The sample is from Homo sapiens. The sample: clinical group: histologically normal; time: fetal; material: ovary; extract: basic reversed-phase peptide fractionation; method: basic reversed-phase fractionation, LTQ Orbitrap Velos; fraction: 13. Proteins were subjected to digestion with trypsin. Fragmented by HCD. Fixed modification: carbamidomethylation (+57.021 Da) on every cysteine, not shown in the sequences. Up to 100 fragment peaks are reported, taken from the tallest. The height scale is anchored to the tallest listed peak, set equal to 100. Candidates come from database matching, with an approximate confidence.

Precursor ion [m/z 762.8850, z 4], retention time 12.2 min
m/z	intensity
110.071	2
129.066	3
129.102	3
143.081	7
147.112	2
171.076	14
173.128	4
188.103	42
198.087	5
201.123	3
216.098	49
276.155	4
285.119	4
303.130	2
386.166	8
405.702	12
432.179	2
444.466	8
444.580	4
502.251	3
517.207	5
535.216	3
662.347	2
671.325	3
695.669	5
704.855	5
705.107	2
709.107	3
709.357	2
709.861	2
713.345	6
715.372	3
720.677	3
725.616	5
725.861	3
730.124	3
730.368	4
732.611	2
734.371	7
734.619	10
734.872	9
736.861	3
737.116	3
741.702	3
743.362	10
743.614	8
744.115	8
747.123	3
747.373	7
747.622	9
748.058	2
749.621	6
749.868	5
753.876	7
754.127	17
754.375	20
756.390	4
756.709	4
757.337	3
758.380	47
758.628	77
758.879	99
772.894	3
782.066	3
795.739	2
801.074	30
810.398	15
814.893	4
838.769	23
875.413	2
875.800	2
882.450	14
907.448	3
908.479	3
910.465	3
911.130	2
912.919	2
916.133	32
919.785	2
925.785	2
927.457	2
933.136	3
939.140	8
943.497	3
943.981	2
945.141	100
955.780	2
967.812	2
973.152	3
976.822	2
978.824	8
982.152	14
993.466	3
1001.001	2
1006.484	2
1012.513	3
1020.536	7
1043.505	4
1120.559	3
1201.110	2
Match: NTSTMIGAGSKDAGTLNHGSKPLPPNPEEK (0.99)
Mods: none
Theoretical neutral mass: 3047.4982 Da
Explained intensity: 64%
Organism: Homo sapiens
Observed mass: 3047.511 Da
Peaks accounted for:
* 945.14 = y28^3
* 758.88 = p-NH3^4+i
* 758.63 = p-NH3^4
* 216.10 = b2
* 188.10 = a2
* 916.13 = y27^3
* 801.07 = y24^3
* 838.77 = y25^3
* 810.40 = y7
* 882.45 = y26^3
* 405.70 = y7^2
* 734.62 = y29^4+i
* 734.87 = y29^4+2i
* 386.17 = b4-H2O
* 978.82 = y29^3
* 734.37 = y29^4
* 1020.54 = y9
* 713.35 = y6
* 198.09 = b2-H2O
* 517.21 = b5-H2O
* 276.16 = y2
* 285.12 = b3-H2O
* 715.37 = y13^2
* 129.10 = y1-H2O
* 129.07 = internal GA
* 502.25 = y4
* 782.07 = y23^3
* 709.11 = y28^4
* 535.22 = b5
* 943.50 = y18^2
* 1001.00 = y19^2
* 709.36 = y28^4+i
* 147.11 = y1
* 1201.11 = y24^2
* 1006.48 = b21-NH3^2
* 303.13 = b3
* 110.07 = H immonium